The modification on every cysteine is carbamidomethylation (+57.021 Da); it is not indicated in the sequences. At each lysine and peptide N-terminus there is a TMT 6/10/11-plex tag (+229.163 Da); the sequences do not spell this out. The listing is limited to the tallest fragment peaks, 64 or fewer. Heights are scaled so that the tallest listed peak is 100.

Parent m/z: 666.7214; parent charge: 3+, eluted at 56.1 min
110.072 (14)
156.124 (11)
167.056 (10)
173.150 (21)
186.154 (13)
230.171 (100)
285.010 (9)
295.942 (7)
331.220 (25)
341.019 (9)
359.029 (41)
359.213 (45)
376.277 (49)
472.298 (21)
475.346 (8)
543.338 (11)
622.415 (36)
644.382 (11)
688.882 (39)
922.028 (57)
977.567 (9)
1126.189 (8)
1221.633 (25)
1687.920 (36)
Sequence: ELATMKEDFVK 99%
Molecular formula: C82[13C]12H155N16[15N]3O25S; Calculated mass: 1997.1476 Da; Neutral mass: 1997.142 Da; Order not fixed by the main ion series: M5-D8
Peak assignments:
110.072 (14) <unassigned>
156.124 (11) <unassigned>
167.056 (10) <unassigned>
173.150 (21) <unassigned>
186.154 (13) <unassigned>
230.171 (100) <intact tag>
285.010 (9) <unassigned>
295.942 (7) <unassigned>
331.220 (25) <a_1>
341.019 (9) <unassigned>
359.029 (41) <unassigned>
359.213 (45) <b_1>
376.277 (49) <y_1>
472.298 (21) <b_2>
475.346 (8) <y_2>
543.338 (11) <b_3>
622.415 (36) <y_3>
644.382 (11) <b_4>
688.882 (39) <b_8^2>
922.028 (57) <unassigned>
977.567 (9) <unassigned>
1126.189 (8) <unassigned>
1221.633 (25) <unassigned>
1687.920 (36) <unassigned>

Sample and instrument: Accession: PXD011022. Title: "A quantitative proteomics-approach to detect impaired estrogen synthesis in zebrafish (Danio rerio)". Organism(s): Danio rerio. The sample: material: testis; time: 21 days exposure. Digested with trypsin. Instrument for these spectra: Q Exactive.